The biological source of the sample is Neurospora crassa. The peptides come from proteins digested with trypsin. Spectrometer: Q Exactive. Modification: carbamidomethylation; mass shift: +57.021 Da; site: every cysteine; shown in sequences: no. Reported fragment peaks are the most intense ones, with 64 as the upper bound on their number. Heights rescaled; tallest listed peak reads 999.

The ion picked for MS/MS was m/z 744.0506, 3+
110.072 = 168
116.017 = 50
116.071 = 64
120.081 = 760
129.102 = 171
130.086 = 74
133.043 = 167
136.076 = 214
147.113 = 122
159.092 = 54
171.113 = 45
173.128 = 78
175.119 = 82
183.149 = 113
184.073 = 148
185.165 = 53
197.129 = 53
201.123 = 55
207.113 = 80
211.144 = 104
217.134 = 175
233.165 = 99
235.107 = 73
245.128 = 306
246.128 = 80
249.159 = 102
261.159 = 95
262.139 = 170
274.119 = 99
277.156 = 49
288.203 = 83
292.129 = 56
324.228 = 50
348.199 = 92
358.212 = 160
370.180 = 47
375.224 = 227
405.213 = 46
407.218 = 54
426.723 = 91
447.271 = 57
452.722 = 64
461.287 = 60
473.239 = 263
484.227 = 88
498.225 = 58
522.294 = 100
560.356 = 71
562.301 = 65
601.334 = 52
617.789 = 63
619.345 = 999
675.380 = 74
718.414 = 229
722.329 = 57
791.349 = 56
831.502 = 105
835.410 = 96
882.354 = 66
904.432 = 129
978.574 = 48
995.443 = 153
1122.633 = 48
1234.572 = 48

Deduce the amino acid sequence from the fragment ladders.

Precursor (3+) at m/z 744.0506: neutral mass 2229.130 Da.

Starting from water plus a proton (19.018), the y series reads from the C-terminus:
y1 147.113: +128.095 = K
y2 262.139: +115.026 = D
y3 375.224: +113.085 = L/I
y4 522.294: +147.070 = F
y5 619.345: +97.051 = P
y6 718.414: +99.069 = V
y7 831.502: +113.088 = L/I
y8 978.574: +147.072 = F
Step from the final y ion to the whole peptide (MH+): 1251.56 = residues left unassigned

For the b series, read from the N-terminus and start from a proton (1.007):
b2 211.144: +210.137 = a gap that fits L/I + P (order open)
b3 324.228: +113.084 = L/I
b4 461.287: +137.059 = H
b5 560.356: +99.069 = V
b6 675.380: +115.024 = D
b7 835.410: +160.030 = C(+57.02)
b8 995.443: +160.033 = C(+57.02)

Given the precursor mass, the b ion at 995.443 and the y ion at 978.574 break bonds that are 257.13 apart: a gap that fits A + W, or E + K (order open)

Combined: {210.137}LHVDCC{257.13}FLVPFLDK. These steps give only the mass of each gap. L is written for L/I.

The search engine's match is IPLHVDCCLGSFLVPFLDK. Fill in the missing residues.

IP accounts for the 210.137 gap (calc. 210.137).
LGS accounts for the 257.13 gap (calc. 257.138).
Peptide mass: 2229.133 Da (calculated).

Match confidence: 99%
Fragment matches: 147.113 = y1; 262.139 = y2; 375.224 = y3; 522.294 = y4; 619.345 = y5; 718.414 = y6; 831.502 = y7; 978.574 = y8; 211.144 = b2; 324.228 = b3; 461.287 = b4; 560.356 = b5; 675.380 = b6; 835.410 = b7; 995.443 = b8; 498.225 = b8(2+); 129.102 = y1-18; 130.086 = y1-17; 601.334 = y5-18; 1234.572 = b11-18; 617.789 = b11-18(2+); 183.149 = a2; 171.113 = internal-LG; 197.129 = internal-VP; 207.113 = internal-SF-28; 217.134 = internal-PF-28; 233.165 = internal-FL-28; 235.107 = internal-SF; 245.128 = internal-PF; 261.159 = internal-FL; 274.119 = internal-GSF-18; 292.129 = internal-GSF; 358.212 = internal-PFL; 405.213 = internal-LGSF; 447.271 = internal-PLHV; 473.239 = internal-PFLD; 562.301 = internal-PLHVD; 722.329 = internal-PLHVDC; 110.072 = imm(H); 120.081 = imm(F); 133.043 = imm(C(cam))